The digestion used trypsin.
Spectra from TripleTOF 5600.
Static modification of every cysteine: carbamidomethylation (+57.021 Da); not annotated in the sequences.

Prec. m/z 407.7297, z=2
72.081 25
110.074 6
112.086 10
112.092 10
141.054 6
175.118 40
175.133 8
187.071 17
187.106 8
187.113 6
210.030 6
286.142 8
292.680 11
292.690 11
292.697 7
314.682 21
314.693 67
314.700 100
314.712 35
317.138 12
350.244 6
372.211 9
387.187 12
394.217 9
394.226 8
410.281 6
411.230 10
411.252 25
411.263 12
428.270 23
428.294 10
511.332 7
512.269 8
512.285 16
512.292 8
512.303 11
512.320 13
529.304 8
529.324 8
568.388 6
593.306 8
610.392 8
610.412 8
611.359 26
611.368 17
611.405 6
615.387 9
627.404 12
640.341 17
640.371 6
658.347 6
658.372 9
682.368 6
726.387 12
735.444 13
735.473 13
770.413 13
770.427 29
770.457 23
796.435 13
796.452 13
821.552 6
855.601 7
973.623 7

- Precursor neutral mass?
  813.445 Da, found by subtracting 1.00728 from the m/z and multiplying the difference by 2.

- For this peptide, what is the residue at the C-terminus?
  R, arginine.

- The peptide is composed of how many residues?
  The peptide is 7 residues long.

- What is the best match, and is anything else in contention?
  ADVTPRR (0.98)

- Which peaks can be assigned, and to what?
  {"imm V": 72.081, "imm R-NH3": 112.086, "y1": 175.118, "b2": 187.071, "b3": 286.142, "y5++": 314.700, "y6++": 372.211, "b4": 387.187, "y3-NH3": 411.252, "y3": 428.270, "y4-NH3": 512.292, "y4": 529.324, "y5-NH3": 611.359, "b6": 640.341, "y6-NH3": 726.387}

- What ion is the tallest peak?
  It is y5++ at m/z 314.700: the last 5 residues (VTPRR), charge 2+.

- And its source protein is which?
  Large ribosomal subunit protein uL3 (rplC, A0A2U8NMQ9), residues 75 to 81.

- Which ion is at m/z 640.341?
  m/z 640.341 corresponds to b6, i.e. the first 6 residues (ADVTPR), charge 1+.

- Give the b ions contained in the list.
  b2, b3, b4 and b6.